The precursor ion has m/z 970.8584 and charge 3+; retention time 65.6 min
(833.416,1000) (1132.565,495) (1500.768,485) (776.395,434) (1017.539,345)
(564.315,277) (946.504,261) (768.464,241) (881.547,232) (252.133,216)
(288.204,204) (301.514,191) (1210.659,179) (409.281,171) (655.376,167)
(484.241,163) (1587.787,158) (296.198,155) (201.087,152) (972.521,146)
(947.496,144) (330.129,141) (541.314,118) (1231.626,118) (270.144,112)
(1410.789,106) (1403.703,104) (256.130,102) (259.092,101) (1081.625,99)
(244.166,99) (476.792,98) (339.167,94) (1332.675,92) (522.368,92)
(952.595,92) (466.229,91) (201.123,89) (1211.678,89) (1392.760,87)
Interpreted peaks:
int AE 201.087
int LS 201.123
int SPA 256.130
int EE 259.092
b5-NH3++ 270.144
y2+ 288.204
int PVV 296.198
int AEE 330.129
int PVVL 409.281
b9++ 476.792
int PATVD 484.241
int PVVLI 522.368
b10++ 541.314
y4+ 564.315
b6+ 655.376
b7+ 768.464
y6+ 776.395
y7+ 833.416
b8+ 881.547
y8+ 946.504
b18++ 947.496
b9+ 952.595
y9+ 1017.539
b10+ 1081.625
y10+ 1132.565
b11+ 1210.659
y11+ 1231.626
y12+ 1332.675
b13-H2O+ 1392.760
y13+ 1403.703
b13+ 1410.789
y14+ 1500.768
y15+ 1587.787
Ranked matches:
1. (+57.02)-SSKPVVLIAEELSPATVDALGPDFEIR | unlikely
2. SSK(+57.02)PVVLIAEELSPATVDALGPDFEIR | unlikely

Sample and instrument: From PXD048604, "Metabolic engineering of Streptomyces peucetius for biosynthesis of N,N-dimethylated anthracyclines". The sample was taken from Streptomyces peucetius subsp. caesius. The digest was prepared with trypsin. For these measurements the instrument was Q Exactive HF and fragmentation was done by HCD.